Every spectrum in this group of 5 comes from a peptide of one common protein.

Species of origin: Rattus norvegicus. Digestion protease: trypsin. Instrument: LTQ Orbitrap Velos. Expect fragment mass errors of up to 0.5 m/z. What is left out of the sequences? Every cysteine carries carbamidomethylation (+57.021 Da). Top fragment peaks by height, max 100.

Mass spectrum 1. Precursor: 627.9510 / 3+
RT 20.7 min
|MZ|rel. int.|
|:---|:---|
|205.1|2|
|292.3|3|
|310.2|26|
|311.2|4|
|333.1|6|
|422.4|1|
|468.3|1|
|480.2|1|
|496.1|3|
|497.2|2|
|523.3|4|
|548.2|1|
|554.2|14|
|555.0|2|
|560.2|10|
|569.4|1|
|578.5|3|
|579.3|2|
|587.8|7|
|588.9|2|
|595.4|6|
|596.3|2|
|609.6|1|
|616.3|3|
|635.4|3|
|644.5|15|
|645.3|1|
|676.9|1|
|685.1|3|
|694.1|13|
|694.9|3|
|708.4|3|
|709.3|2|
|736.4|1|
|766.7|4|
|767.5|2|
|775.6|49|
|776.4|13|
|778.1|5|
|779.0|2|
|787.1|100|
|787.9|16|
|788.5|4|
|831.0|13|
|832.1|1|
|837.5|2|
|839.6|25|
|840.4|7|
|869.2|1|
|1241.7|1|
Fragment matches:
y2: 310.2
y9 2+: 523.3
y10 2+: 587.8
y11 2+: 644.5
y12 2+: 694.1
y13 2+: 775.6
y14 2+: 839.6
y14 3+: 560.2
b3: 333.1
b4: 496.1
b5: 595.4
b6: 708.4
b14 2+: 787.1
y2-H2O: 292.3
y11-H2O 2+: 635.4
y12-H2O 2+: 685.1
y14-H2O 3+: 554.2
b5 isotope: 596.3
b6 isotope: 709.3
Matches:
1. GFQYVLESDHHSGDYK (confidence 0.99)

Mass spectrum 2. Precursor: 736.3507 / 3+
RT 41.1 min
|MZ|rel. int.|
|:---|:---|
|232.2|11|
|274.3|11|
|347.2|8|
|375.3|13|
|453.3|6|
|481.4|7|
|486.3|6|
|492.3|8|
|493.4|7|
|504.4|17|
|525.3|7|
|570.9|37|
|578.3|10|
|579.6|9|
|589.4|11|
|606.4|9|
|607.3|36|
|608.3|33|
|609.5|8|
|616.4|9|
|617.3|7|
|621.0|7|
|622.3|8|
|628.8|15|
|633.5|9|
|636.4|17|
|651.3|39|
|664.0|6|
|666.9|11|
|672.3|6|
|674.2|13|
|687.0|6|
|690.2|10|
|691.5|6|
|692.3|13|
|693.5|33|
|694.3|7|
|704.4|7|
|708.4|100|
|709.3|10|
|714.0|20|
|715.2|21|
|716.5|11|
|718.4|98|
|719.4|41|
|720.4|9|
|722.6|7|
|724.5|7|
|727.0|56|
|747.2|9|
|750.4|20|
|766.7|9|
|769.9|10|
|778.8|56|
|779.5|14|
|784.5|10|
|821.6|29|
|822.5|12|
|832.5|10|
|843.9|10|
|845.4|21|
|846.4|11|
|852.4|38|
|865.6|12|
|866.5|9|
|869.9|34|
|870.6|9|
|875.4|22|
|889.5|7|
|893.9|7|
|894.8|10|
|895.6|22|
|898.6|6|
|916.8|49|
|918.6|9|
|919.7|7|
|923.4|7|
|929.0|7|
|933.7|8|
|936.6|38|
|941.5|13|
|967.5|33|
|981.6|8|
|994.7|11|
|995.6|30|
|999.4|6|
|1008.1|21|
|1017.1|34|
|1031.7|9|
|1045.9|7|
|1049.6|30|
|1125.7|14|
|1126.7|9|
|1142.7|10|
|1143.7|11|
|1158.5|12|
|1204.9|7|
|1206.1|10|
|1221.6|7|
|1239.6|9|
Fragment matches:
y2: 274.3
y3: 375.3
y4: 504.4
y5: 651.3
y6: 708.4
y7: 821.6
y8: 936.6
y9: 1049.6
y9 2+: 525.3
y12 2+: 666.9
y13 2+: 747.2
b6: 715.2
b7: 875.4
b10: 1158.5
b10 2+: 579.6
b11 2+: 636.4
b13 2+: 750.4
b14 2+: 778.8
b15 2+: 852.4
b16 2+: 916.8
b17 2+: 967.5
b18 2+: 1017.1
y4-H2O: 486.3
b10-H2O 2+: 570.9
b18-H2O 2+: 1008.1
y6 isotope: 709.3
y7 isotope: 822.5
Matches:
1. HEFTAECPSVLDLGFETVR (confidence 0.99)

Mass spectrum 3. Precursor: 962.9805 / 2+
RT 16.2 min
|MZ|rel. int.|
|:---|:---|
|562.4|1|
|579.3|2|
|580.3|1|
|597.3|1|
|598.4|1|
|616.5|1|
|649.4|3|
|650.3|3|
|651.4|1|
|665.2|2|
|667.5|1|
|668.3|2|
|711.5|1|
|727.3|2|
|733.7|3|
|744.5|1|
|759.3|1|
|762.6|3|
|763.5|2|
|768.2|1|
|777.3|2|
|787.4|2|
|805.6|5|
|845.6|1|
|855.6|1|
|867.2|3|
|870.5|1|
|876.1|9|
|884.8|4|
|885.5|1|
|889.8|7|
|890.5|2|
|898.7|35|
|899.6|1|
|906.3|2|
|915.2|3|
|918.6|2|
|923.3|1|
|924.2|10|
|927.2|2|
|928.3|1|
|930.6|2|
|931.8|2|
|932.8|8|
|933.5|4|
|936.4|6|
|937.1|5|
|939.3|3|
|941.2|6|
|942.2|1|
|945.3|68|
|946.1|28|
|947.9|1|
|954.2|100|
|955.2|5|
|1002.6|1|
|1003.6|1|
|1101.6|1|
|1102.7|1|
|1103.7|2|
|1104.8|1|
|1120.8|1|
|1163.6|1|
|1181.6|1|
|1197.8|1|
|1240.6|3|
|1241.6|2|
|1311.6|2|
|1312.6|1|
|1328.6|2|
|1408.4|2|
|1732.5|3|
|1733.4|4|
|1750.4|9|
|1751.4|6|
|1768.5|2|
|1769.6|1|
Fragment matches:
y12 2+: 733.7
y15 2+: 898.7
b6: 668.3
b8: 906.3
b15 2+: 876.1
y9-NH3: 1103.7
y10-NH3: 1240.6
b5-H2O: 579.3
b6-H2O: 650.3
b7-H2O: 787.4
precursor-H2O 2+: 954.2
b6-H2O isotope: 651.4
y9-NH3 isotope: 1104.8
y10-NH3 isotope: 1241.6
Matches:
1. EWGSHAHTFQVQSVRR (confidence 0.99)

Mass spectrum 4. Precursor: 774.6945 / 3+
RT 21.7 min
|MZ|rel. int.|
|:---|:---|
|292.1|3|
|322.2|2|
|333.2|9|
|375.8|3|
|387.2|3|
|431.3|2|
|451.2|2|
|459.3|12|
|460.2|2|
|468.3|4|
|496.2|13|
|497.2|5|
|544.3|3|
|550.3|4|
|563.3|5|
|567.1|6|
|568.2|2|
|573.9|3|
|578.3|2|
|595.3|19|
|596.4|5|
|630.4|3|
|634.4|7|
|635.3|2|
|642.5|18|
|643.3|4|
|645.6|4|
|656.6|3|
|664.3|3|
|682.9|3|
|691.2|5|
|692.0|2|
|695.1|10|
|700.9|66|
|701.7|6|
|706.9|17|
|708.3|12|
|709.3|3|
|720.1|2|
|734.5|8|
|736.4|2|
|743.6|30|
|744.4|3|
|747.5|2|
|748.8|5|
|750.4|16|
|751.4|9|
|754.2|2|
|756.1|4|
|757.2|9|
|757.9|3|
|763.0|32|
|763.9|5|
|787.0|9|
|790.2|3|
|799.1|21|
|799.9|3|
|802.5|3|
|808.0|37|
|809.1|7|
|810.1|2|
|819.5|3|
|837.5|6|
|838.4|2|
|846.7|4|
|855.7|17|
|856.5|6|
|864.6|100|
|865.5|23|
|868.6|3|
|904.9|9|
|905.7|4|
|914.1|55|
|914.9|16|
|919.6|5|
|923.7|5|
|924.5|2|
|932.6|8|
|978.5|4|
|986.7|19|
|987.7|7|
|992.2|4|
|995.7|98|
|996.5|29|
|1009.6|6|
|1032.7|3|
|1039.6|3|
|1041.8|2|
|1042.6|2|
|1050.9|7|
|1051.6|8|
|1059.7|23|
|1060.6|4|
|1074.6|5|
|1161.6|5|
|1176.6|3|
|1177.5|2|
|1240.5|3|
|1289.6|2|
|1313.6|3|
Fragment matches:
y2: 322.2
y3: 459.3
y5: 750.4
y8: 1009.6
y10 2+: 642.5
y12 2+: 743.6
y13 2+: 808.0
y14 2+: 864.6
y15 2+: 914.1
y16 2+: 995.7
y17 2+: 1059.7
y17 3+: 706.9
b3: 333.2
b4: 496.2
b5: 595.3
b6: 708.3
b7: 837.5
b9: 1039.6
b10: 1176.6
b11: 1313.6
b12 2+: 700.9
b14 2+: 787.0
b16 2+: 932.6
y13-H2O 2+: 799.1
y15-H2O 2+: 904.9
y16-H2O 2+: 986.7
b5-NH3: 578.3
y3 isotope: 460.2
b4 isotope: 497.2
b5 isotope: 596.4
b6 isotope: 709.3
y5 isotope: 751.4
b7 isotope: 838.4
b10 isotope: 1177.5
Matches:
1. GFQYVLESDHHSGDYKHFR (confidence 0.99)

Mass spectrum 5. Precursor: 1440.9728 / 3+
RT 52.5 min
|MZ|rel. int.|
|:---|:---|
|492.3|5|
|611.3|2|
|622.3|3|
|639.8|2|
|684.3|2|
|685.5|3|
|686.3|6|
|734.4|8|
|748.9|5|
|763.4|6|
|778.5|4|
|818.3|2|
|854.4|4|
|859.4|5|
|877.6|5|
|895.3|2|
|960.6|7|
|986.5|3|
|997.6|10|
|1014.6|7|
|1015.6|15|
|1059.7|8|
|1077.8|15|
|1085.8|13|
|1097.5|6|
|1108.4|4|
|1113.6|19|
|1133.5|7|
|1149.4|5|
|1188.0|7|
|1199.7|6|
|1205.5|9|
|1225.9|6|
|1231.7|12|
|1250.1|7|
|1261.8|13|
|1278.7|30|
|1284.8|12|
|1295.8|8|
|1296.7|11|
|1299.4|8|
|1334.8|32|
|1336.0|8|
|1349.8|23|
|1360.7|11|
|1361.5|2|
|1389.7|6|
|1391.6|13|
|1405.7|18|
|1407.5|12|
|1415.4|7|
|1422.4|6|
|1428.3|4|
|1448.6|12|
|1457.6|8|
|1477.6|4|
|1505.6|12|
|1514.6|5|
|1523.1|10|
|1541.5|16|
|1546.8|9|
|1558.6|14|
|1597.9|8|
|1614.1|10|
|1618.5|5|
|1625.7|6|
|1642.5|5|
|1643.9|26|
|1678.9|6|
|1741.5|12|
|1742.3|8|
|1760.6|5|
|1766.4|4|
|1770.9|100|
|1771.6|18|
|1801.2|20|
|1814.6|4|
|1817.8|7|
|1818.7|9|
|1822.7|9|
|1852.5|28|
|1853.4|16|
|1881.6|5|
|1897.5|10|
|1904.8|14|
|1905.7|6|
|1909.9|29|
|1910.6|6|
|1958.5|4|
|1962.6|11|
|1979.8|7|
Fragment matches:
y4: 492.3
y7: 854.4
y8: 1014.6
y9: 1113.6
y10: 1299.4
y19 2+: 1085.8
y21 2+: 1199.7
y22 2+: 1250.1
y23 2+: 1278.7
y26 2+: 1457.6
y27 2+: 1523.1
y28 2+: 1558.6
y32 2+: 1770.9
y34 2+: 1910.6
b8: 877.6
b11: 1205.5
b13: 1407.5
b17: 1822.7
y5-NH3: 622.3
y8-NH3: 997.6
y14-NH3: 1625.7
y26-H2O 2+: 1448.6
b8-H2O: 859.4
b13-H2O: 1389.7
Matches:
1. GELSDDYPSLQAMGWDGTEVGSFHVQSGAWVCSQFPGYR (confidence 0.99)

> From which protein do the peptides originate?
Beta-crystallin A4 (Cryba4, P56374).

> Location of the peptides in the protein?
HEFTAECPSVLDLGFETVR (27-45), GELSDDYPSLQAMGWDGTEVGSFHVQSGAWVCSQFPGYR (120-158), GFQYVLESDHHSGDYK (159-174), GFQYVLESDHHSGDYKHFR (159-177), EWGSHAHTFQVQSVRR (178-193).

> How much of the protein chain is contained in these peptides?
Together they cover 93 out of 196 residues (47%).